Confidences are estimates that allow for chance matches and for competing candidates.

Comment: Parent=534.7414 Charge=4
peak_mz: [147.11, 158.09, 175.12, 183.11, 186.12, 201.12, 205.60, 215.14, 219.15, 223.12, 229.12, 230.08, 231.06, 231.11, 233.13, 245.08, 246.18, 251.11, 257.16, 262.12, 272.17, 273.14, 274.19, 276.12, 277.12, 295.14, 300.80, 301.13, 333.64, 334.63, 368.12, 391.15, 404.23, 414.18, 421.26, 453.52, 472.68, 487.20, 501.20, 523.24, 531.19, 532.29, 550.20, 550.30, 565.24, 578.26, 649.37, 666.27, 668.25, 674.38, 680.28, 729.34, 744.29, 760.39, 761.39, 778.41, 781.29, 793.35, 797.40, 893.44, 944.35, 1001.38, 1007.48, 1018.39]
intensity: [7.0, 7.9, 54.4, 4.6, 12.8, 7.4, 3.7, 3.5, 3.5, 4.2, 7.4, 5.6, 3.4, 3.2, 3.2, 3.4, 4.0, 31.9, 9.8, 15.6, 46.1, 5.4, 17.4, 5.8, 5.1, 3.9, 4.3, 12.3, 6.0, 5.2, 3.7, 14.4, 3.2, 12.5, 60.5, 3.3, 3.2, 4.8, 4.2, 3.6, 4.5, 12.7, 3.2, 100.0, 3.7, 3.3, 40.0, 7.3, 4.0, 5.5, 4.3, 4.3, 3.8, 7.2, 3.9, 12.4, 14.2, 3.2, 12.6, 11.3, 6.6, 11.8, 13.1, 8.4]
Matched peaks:
158.09  y(1)-NH3
175.12  y(1)
186.12  internal GK
201.12  internal EV-CO
223.12  a(2)
229.12  internal EV
230.08  internal ND
231.06  internal DD
245.08  internal DE
251.11  b(2)
257.16  y(2)-NH3
273.14  internal HY-CO
274.19  y(2)
276.12  b(4)^2
277.12  internal EF
301.13  internal HY
333.64  b(5)^2
368.12  internal HDD
391.15  b(6)^2
404.23  y(3)-NH3
414.18  b(3)
421.26  y(3)
453.52  b(11)^3
472.68  b(7)^2
501.20  b(8)^2
531.19  internal YHDD
532.29  y(4)-H2O
550.30  y(4)
565.24  b(9)^2
649.37  y(5)
666.27  b(5)
744.29  b(12)^2
760.39  y(6)-H2O
761.39  y(6)-NH3
778.41  y(6)
781.29  b(6)
793.35  y(13)^2
893.44  y(7)
944.35  b(7)
1001.38  b(8)
1007.48  y(8)
Potential peptides:
1. (+42.01)-AHYHDDYGKNDEVEFVR (confidence 0.99)
Modified residues: acetylation on the N-terminus
Formula: C94H130N26O32
Monoisotopic mass: 2134.9344 Da
Bond coverage: 15 of 16
Protein: Uricase (Uox, P09118)
Location: 2-18
Species: Rattus norvegicus
Neutral mass: 2134.936 Da
Residues the ladder does not order: A1-H2

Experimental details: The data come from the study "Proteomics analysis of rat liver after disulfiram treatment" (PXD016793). The sample material stems from Rattus norvegicus. Sample details: strain: Sprague-Dawley; material: liver; treatment: none (standard diet alone); dose: 0 mg/kg body weight; medium: standard diet; time: 12 weeks. Proteins were cut into peptides with trypsin. The measurements used Q Exactive as the mass spectrometer and HCD for fragmentation.